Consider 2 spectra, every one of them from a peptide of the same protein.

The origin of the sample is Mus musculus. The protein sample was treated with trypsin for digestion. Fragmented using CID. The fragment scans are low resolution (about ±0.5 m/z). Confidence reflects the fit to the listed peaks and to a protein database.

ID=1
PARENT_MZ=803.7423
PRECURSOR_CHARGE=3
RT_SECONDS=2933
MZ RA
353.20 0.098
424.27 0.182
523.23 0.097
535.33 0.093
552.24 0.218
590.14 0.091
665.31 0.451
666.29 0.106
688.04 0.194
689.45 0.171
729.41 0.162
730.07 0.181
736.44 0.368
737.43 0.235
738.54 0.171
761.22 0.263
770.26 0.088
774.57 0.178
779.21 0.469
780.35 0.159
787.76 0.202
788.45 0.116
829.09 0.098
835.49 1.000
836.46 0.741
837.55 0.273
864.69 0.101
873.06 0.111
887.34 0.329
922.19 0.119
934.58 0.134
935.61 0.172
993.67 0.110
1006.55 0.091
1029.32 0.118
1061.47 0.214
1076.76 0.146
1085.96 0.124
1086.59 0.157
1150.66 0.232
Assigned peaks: y3 at 353.20, y4 at 424.27, y5 at 552.24, y6 at 665.31, y7 at 736.44, y8 at 835.49, y9 at 934.58, y11 at 1150.66, y22+++ at 761.22, b13++ at 688.04, b15++ at 787.76, b17++ at 873.06, b19++ at 993.67, b20++ at 1029.32, y5-NH3 at 535.33, b14-H2O++ at 729.41, y6 isotope at 666.29
Peptide call: QQNSHGGFSSTQDTVVALQALSK[Label:13C(6)]
Estimated probability: 99%

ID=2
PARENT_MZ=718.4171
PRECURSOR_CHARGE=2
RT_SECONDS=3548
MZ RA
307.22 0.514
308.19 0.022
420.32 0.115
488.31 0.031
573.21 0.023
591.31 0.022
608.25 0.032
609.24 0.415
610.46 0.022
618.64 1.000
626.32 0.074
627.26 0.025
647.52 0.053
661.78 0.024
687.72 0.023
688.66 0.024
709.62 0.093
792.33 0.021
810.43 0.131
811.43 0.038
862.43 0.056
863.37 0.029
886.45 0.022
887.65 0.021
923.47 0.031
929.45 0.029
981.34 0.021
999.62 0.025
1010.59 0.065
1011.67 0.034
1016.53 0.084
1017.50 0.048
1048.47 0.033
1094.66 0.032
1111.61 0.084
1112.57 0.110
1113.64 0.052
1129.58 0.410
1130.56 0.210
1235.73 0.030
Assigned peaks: y3 at 307.22, y4 at 420.32, y6 at 647.52, y7 at 810.43, y8 at 923.47, y9 at 1010.59, y11 at 1235.73, y11++ at 618.64, y12++ at 661.78, b6 at 626.32, b9 at 1016.53, b10 at 1129.58, b6-H2O at 608.25, b8-NH3 at 886.45, b9-NH3 at 999.62, b10-H2O at 1111.61, b10-NH3 at 1112.57, b6-NH3 or y11-H2O++ at 609.24, precursor-H2O++ at 709.62, b6 isotope at 627.26, y7 isotope at 811.43, y9 isotope at 1011.67, b9 isotope at 1017.50, b10-NH3 isotope at 1113.64, b10 isotope at 1130.56
Peptide call: LSPQSIYNLLPGK[Label:13C(6)]
Estimated probability: 99%

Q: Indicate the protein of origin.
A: Pregnancy zone protein (Pzp, Q61838).

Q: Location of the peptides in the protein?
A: LSPQSIYNLLPGK (612-624), QQNSHGGFSSTQDTVVALQALSK (1259-1281).

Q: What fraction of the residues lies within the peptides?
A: Sequence coverage is 2% (36 of 1495 residues).